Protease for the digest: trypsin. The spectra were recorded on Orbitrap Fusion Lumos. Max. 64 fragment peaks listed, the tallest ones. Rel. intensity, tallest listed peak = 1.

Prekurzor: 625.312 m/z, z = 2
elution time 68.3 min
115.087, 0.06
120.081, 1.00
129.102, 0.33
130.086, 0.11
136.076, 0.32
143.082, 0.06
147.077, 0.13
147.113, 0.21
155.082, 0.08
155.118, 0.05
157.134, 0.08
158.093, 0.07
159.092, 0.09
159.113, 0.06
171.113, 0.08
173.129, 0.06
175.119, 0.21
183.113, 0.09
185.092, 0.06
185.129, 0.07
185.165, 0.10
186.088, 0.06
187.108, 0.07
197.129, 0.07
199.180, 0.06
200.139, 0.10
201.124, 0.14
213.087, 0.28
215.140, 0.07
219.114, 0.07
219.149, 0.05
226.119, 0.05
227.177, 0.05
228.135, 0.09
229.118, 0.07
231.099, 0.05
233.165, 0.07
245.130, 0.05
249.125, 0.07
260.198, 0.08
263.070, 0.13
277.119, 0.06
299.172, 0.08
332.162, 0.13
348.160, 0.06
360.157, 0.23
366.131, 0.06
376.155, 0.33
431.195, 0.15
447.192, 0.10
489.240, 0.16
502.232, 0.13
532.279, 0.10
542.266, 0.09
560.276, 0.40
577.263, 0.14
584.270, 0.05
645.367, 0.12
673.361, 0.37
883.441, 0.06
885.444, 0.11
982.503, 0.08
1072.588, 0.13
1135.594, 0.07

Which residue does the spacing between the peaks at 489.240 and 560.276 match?
Here the gap is 71.036, a match for alanine (A) with its residue mass of 71.037.

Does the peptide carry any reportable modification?
Yes, record oxidation on M1.

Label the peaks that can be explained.
m/z 147.077: y2
m/z 577.263: y6
m/z 263.070: b2
m/z 376.155: b3
m/z 489.240: b4
m/z 560.276: b5
m/z 673.361: b6
m/z 885.444: b8
m/z 542.266: b5-H2O
m/z 348.160: a3
m/z 532.279: a5
m/z 645.367: a6
m/z 360.157: int(PDF)
m/z 431.195: int(PDFA)
m/z 502.232: int(PDFAA)
m/z 120.081: imm(F)

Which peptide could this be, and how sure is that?
#1 M(ox)DLIAIPDFAAG, 99%